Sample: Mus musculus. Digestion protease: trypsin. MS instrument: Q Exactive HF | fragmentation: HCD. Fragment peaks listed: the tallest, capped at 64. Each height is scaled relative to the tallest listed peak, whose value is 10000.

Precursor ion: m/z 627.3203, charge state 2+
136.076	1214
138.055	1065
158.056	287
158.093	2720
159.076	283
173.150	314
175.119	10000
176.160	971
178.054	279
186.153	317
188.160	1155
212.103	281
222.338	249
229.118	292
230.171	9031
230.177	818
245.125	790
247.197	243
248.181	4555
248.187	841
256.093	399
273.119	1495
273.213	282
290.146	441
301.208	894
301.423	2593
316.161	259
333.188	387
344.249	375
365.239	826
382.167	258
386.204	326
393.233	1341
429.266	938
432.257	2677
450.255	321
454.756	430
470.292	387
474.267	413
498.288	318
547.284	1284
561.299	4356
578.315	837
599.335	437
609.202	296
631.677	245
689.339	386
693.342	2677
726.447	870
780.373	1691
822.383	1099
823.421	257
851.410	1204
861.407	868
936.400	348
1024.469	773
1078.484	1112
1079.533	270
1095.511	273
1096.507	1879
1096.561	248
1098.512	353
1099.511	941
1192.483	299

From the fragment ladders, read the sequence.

Precursor m/z = 627.3203, charge = 2+, neutral mass = 1252.626 Da.

Take water plus a proton (19.018) as the start and read the y series from the C-terminus:
y1 175.119: +156.101 = R
y2 290.146: +115.027 = D
y4 474.267: +184.121 = perhaps A + L/I (order unknown)
y5 561.299: +87.032 = S
y? 861.407: +300.108 = perhaps H + Y, or N + W (order unknown)
Spacing between the final y ion and MH+: 392.23 = Y with the terminal +229.16

b series read N-terminus first; origin at a proton (1.007):
b1 393.233: +392.226 = Y with the terminal +229.16
b2 450.255: +57.022 = G
b3 578.315: +128.060 = Q
b4 693.342: +115.027 = D
b5 780.373: +87.031 = S
b6 851.410: +71.037 = A
From the last b ion to the whole peptide (MH+, less water): 384.21 = residues not identified by this step

b 851.410 plus y 290.146 differs from the neutral mass plus two protons by 113.08 = L/I

We match the spectrum to (tmt)-YGQDSALDR, calculated mass 1252.625 Da. These steps cannot tell L from I.

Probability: 0.99
Assigned peaks: 175.12 is y1+, 290.15 is y2+, 474.27 is y4+, 561.30 is y5+, 861.41 is y8+, 393.23 is b1+, 450.26 is b2+, 578.32 is b3+, 693.34 is b4+, 780.37 is b5+, 851.41 is b6+, 158.09 is y1-NH3+, 273.12 is y2-NH3+, 386.20 is y3-NH3+, 365.24 is a1+, 823.42 is a6+, 159.08 is internal-SA, 229.12 is internal-LD, 136.08 is immonium Y, 230.17 is whole tag